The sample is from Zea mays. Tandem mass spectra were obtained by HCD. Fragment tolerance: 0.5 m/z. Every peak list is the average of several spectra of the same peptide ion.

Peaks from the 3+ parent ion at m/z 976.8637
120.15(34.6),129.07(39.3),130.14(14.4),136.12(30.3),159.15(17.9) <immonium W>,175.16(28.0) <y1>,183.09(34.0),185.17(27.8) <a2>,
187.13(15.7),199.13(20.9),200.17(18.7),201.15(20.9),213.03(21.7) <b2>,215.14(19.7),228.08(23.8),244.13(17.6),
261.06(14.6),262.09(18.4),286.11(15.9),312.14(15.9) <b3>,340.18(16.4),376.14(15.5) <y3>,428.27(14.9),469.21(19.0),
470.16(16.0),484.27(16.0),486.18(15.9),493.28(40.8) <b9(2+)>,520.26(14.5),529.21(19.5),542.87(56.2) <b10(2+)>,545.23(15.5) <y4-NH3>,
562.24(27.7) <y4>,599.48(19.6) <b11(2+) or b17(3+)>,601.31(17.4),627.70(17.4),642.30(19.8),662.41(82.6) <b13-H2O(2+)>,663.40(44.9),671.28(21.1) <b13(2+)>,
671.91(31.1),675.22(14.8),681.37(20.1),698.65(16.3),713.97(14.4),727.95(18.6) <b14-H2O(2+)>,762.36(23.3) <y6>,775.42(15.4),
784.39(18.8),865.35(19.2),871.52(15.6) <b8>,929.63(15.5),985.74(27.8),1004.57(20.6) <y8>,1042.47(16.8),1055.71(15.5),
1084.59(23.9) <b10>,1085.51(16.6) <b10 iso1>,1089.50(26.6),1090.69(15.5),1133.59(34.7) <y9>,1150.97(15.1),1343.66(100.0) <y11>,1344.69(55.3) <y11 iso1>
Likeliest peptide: IVVVHHVSNVLGSMLPIEEIVTWSNR
Probability correct: 0.99
Alternative assignments: none found
Mods: none; Elemental formula: C132H214N36O37S; Calculated monoisotopic mass: 2927.5691 Da; Share of listed intensity explained: 45%; Backbone bonds with an ion: 13 of 25